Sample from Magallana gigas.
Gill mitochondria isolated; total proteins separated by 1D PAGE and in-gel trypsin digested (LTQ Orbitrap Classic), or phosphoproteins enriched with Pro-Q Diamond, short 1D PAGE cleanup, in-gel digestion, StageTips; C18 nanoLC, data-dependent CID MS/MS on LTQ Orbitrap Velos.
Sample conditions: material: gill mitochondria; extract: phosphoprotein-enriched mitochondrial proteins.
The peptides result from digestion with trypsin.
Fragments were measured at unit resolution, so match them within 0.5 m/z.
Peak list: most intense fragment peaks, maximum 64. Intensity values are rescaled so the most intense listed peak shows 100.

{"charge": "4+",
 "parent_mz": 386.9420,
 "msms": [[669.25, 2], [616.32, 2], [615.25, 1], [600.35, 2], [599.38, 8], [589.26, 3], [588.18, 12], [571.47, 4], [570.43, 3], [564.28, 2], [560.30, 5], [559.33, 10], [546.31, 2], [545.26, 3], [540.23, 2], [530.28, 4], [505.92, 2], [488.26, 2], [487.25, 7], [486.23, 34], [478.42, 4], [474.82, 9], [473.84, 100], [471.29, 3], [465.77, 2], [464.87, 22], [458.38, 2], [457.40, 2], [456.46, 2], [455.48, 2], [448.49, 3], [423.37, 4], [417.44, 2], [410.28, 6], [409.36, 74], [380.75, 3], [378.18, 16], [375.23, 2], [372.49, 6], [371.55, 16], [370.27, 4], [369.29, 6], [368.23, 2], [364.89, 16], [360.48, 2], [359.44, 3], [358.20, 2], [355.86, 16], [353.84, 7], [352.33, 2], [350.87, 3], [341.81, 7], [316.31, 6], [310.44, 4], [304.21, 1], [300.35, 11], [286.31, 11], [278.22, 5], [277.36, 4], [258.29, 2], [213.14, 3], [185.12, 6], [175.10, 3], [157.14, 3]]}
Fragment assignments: 278.22 -> y2; 409.36 -> y7(2+); 473.84 -> y8(2+); 588.18 -> y10(2+); 486.23 -> b4; 599.38 -> b5; 300.35 -> b5(2+); 364.89 -> b6(2+); 375.23 -> y3-18; 464.87 -> y8-18(2+); 355.86 -> b6-18(2+); 487.25 -> b4 isotope; 600.35 -> b5 isotope
Top hit: KIEDLEVHGMDMK (confidence 95%)
Calculated monoisotopic mass: 1543.7375 Da
Explained intensity: 60%
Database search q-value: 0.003
Neutral mass: 1543.739 Da